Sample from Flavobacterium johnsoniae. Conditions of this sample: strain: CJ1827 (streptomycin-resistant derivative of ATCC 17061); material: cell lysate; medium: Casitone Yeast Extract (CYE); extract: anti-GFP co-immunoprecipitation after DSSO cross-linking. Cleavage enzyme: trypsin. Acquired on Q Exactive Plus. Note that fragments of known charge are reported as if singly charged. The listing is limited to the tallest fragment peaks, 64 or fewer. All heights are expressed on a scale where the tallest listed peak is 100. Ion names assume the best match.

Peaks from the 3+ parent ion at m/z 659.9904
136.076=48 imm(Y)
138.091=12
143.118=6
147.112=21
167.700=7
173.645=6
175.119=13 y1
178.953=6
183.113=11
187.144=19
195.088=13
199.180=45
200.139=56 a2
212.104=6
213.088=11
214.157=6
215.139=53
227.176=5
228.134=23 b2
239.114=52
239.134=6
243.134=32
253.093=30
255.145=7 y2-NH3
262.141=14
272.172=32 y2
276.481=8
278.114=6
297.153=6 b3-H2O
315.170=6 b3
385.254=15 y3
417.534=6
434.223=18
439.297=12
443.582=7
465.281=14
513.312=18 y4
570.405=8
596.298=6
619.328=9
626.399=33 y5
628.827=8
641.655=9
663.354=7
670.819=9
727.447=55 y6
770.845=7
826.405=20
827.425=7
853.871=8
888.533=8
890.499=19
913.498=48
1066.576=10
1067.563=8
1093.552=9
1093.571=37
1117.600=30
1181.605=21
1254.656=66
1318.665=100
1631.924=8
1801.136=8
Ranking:
1. NISTSSDPDGNYTLQLPR, probability 0.99
Formula: C83H132N24O32
Monoisotopic mass: 1976.9439 Da
Precursor error: +2.7 ppm
Protein: TonB-dependent Receptor Plug Domain (SAMN05444388_101504, A0A1M5GPF1)
Taxon: Flavobacterium johnsoniae
Observed mass: 1976.949 Da